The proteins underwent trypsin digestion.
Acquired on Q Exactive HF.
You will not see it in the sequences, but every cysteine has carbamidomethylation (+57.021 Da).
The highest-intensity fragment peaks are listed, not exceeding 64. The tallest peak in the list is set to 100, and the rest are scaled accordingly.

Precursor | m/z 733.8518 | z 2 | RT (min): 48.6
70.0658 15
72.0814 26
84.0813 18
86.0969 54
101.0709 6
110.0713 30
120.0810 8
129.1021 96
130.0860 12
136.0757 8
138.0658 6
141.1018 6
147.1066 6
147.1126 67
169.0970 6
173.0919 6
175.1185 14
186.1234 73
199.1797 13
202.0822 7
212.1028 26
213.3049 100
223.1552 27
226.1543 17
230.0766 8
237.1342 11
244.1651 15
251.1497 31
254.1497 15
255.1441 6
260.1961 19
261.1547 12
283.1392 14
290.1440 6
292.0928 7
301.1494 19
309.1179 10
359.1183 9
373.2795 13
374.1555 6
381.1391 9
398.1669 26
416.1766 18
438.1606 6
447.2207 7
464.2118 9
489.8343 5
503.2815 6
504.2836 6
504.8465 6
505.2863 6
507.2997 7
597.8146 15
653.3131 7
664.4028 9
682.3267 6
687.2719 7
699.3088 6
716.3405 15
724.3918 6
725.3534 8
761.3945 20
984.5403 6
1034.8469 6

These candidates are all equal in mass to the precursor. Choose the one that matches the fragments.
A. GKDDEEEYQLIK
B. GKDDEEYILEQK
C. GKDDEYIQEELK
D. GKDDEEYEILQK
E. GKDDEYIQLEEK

Pick A, GKDDEEEYQLIK. The b and y ion matches total 7 for A, 4 for B, 5 for C, 4 for D and 4 for E.

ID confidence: confident, 99%
Assignments: imm. K-NH3 = 84.0813, imm. L/I = 86.0969, imm. Q = 101.0709, y1-H2O = 129.1021, y1-NH3 = 130.0860, imm. Y = 136.0757, y1 = 147.1126, b2-NH3 = 169.0970, b2 = 186.1234, y2 = 260.1961, b3-H2O = 283.1392, b3 = 301.1494, y3 = 373.2795, b4-H2O = 398.1669, b4 = 416.1766, y5 = 664.4028